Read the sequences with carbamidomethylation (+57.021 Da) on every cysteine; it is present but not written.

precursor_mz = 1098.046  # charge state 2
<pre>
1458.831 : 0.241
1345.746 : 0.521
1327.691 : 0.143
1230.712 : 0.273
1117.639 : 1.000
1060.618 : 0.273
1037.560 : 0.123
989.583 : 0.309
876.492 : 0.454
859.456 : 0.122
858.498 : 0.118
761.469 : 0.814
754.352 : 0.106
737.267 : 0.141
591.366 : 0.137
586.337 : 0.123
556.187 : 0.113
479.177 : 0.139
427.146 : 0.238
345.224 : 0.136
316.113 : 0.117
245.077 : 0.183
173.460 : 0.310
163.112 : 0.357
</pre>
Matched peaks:
ion	m/z
internal DE	245.077
internal EAD	316.113
y3	345.224
b4-H2O	427.146
internal ADEY	479.177
b5-H2O	556.187
y5	591.366
b6	737.267
y7	761.469
y8-NH3	859.456
y8	876.492
y9	989.583
y10	1060.618
y11	1117.639
y12	1230.712
y13	1345.746
y14	1458.831
ID: EEADEYIDIGALN[+0.9840]GIFVLGR, 0.99
Modified residues: deamidation on N13; Formula: C98H151N23O34; Calculated mass: 2194.0794 Da; Explained intensity: 80%; Bond coverage: 10 of 19; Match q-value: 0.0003; Observed mass: 2194.077 Da

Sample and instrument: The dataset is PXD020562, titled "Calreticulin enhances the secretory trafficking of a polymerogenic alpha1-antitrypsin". Derived from Homo sapiens. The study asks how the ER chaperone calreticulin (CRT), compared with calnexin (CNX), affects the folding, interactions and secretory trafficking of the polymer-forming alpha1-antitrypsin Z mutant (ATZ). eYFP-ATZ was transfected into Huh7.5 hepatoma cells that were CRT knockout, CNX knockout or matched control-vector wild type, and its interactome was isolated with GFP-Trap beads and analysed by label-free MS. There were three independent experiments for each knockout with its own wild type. Sample details: strain: Huh7.5; material: hepatoma cells; treatment: transfected with eYFP-ATZ; extract: GFP-Trap pull-down of eYFP-ATZ. Proteolysis was carried out with trypsin. Frag. method: HCD.